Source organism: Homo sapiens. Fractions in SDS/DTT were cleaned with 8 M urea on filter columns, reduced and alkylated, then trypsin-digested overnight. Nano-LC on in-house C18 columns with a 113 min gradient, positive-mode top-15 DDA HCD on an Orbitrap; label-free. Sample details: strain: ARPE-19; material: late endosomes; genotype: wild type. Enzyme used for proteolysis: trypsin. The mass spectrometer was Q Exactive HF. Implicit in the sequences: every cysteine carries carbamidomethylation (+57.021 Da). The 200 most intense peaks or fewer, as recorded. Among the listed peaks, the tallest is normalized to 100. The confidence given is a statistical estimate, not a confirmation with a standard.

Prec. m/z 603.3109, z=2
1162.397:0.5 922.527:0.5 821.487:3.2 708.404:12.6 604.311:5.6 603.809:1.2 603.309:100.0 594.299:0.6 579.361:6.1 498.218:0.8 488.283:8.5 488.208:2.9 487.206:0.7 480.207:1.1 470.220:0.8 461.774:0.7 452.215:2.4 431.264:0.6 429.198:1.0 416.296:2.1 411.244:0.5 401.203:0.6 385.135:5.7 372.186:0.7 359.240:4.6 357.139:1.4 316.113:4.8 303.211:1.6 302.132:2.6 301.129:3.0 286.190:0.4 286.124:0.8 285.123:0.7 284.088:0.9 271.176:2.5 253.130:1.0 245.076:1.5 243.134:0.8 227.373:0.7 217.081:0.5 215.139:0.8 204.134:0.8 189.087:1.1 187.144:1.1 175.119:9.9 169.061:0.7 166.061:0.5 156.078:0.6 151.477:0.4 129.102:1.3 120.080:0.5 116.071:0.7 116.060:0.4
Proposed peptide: [Gln->pyro-Glu]-QGDTIEYLKR (confident)
Explained intensity: 75% | Measured neutral mass: 1204.607 Da | Order not fixed by the main ion series: Q1-G2
Peaks accounted for: 169.061 (b2); 175.119 (y1); 187.144 (int. TI-CO); 189.087 (int. DT-CO); 215.139 (int. TI); 217.081 (int. DT); 243.134 (int. IE); 284.088 (b3); 286.190 (y2-NH3); 303.211 (y2); 357.139 (a4); 385.135 (b4); 411.244 (y6++); 416.296 (y3); 461.774 (y7++); 470.220 (a5); 480.207 (b5-H2O); 498.218 (b5); 579.361 (y4); 594.299 (precursor-H2O++); 603.309 (precursor++); 603.809 (precursor++ 13C); 708.404 (y5); 821.487 (y6); 922.527 (y7)